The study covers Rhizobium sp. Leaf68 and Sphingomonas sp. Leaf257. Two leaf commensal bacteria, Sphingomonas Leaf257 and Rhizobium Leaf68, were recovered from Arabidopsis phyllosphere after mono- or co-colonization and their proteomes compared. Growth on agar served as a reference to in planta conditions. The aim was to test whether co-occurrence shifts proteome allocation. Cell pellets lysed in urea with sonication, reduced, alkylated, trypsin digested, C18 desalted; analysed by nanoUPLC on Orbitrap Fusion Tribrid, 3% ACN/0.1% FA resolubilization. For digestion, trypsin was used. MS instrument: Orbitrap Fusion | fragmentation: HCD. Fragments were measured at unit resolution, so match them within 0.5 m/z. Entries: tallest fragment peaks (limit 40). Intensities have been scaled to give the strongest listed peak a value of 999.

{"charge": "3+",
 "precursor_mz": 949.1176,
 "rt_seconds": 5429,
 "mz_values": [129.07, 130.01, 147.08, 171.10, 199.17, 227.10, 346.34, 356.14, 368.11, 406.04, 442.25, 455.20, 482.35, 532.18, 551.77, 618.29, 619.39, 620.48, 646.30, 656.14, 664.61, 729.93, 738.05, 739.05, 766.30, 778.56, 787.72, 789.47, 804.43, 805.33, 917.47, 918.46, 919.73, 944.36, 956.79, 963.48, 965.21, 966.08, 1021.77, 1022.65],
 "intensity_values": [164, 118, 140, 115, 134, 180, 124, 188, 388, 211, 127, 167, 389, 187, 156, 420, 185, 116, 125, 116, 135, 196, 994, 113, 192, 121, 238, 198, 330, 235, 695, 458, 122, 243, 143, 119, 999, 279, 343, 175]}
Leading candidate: (pyro)-QQQLHWLPEEVPLGEDC(cam)RDWAQK
Conf.: 80%
Close rivals: (pyro)-QQQIHWLPEEVPLGEDC(cam)RDWAQK [20%]
Precursor neutral mass: 2844.331 Da
Assignments, assuming the first: 147.08 is y1; 346.34 is y3; 532.18 is y4; 963.48 is y7; 482.35 is y7^2+; 738.05 is y12^2+; 787.72 is y13^2+; 965.21 is y16^2+; 368.11 is b3; 618.29 is b5; 804.43 is b6; 917.47 is b7; 129.07 is y1-18; 778.56 is y13-18^2+; 1021.77 is y17^2+ or b17^2+; 619.39 is b5 iso1; 918.46 is b7 iso1